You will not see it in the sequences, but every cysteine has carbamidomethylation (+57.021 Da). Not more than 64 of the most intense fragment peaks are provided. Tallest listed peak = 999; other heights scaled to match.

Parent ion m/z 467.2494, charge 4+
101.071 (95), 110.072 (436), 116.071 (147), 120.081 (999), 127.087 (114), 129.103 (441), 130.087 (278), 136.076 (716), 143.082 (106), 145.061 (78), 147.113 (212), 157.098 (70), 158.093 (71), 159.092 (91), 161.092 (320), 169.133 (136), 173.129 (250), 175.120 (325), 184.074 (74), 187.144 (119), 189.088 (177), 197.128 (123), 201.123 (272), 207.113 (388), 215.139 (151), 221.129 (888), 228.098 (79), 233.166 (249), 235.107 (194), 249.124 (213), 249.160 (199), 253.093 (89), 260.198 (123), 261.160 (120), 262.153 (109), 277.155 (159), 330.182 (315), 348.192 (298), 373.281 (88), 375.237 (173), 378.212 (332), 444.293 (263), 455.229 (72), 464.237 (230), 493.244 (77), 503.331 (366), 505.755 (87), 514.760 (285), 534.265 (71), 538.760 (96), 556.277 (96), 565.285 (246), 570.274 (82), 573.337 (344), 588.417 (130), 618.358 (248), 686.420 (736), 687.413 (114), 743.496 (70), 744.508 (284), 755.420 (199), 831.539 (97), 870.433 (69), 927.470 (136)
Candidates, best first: {"LSFLYLTTGDHDKLSR": 0.99}
Chemical formula: C84H132N22O26
Precursor mass error: +0.1 ppm
Intensity explained: 57%
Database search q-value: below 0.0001
Protein match: Coatomer subunit alpha (NCU10066, Q7S028)
Species: Neurospora crassa
Observed mass: 1864.968 Da
Residues the ladder does not order: L1-S2, L4-L6
Assigned peaks:
* 120.081 = imm. F
* 136.076 = imm. Y
* 110.072 = imm. H
* 207.113 = int SF-CO
* 503.331 = y4
* 378.212 = y6++
* 175.120 = y1
* 330.182 = b3-H2O
* 348.192 = b3
* 514.760 = y9++
* 201.123 = b2
* 173.129 = a2
* 233.166 = int FL-CO
* 618.358 = y5
* 565.285 = y10++
* 464.237 = y8++
* 249.160 = int LY-CO
* 755.420 = y6
* 235.107 = int SF
* 375.237 = y3
* 277.155 = int LY
* 215.139 = int LT
* 927.470 = y8
* 197.128 = int LT-H2O
* 261.160 = int FL
* 187.144 = int LT-CO
* 262.153 = y2
* 556.277 = y10-H2O++
* 253.093 = int DH
* 505.755 = y9-H2O++
* 455.229 = y8-H2O++
* 158.093 = y1-NH3
* 870.433 = y7

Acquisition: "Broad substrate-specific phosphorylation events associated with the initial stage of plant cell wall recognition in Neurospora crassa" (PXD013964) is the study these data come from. Material from Neurospora crassa was analysed. Conditions of this sample: strain: FGSC 2489; genotype: wild type; medium: Vogel's salts, pre-grown on 2% sucrose; treatment: D-galacturonic acid + L-rhamnose; dose: 1 mM each; time: 2 minute. Proteolytic enzyme: trypsin. Which instrument? Q Exactive.